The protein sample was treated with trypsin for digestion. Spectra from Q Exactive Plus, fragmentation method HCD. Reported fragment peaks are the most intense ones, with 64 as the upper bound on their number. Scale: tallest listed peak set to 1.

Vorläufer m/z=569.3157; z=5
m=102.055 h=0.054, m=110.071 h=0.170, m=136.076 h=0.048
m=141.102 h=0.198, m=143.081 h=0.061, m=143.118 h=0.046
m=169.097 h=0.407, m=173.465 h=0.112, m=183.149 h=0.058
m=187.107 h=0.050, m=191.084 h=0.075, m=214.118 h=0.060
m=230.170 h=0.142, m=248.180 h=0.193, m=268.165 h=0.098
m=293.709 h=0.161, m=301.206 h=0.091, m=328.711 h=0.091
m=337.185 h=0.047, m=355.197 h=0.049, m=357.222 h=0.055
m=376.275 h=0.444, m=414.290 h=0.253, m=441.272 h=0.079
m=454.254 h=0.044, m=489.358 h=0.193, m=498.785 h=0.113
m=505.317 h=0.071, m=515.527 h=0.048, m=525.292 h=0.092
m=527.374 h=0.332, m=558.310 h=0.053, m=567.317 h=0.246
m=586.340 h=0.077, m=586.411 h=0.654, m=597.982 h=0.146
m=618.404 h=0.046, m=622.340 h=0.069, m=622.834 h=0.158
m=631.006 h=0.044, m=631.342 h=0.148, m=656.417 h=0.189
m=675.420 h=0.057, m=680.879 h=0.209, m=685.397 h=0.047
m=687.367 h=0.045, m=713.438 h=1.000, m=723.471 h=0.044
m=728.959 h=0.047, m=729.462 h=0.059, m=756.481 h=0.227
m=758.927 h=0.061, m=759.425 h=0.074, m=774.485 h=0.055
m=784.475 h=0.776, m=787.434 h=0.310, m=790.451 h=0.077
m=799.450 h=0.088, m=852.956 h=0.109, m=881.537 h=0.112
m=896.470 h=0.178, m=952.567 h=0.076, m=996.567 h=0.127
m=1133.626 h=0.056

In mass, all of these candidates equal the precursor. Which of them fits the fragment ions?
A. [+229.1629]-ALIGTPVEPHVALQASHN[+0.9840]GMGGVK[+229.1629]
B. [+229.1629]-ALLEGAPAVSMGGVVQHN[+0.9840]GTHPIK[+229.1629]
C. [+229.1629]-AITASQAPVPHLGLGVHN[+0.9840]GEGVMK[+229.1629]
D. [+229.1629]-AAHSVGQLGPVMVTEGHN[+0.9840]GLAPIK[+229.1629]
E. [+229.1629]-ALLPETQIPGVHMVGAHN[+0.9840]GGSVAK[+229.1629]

B, that is, [+229.1629]-ALLEGAPAVSMGGVVQHN[+0.9840]GTHPIK[+229.1629]. Per candidate, the matched b and y ions number 4 for A, 27 for B, 3 for C, 5 for D and 4 for E.

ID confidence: 99%
Interpreted peaks: 713.438 (b5), 784.475 (b6), 586.411 (y3), 376.275 (y1), 169.097 (internal AP), 527.374 (b3), 787.434 (y13++), 414.290 (b2), 567.317 (y8++), 756.481 (a6), 680.879 (y10++), 141.102 (internal AP-CO), 489.358 (y2), 656.417 (b4), 896.470 (y15++), 110.071 (imm(H)), 293.709 (y3++), 622.834 (y9-NH3++), 631.342 (y9++), 597.982 (y15+++), 230.170 (whole tag), 996.567 (y7), 498.785 (y7++), 852.956 (y14++), 268.165 (internal PAV), 525.292 (y13+++), 301.206 (b1), 441.272 (y6++), 952.567 (b8), 759.425 (y12++ isotope), 622.340 (y9-H2O++), 758.927 (y12++), 214.118 (internal GGV), 1133.626 (y8), 102.055 (imm(E)), 558.310 (y8-H2O++), 187.107 (internal VS), 355.197 (internal PAVS), 723.471 (y4), 631.006 (y16+++), 454.254 (y10+++)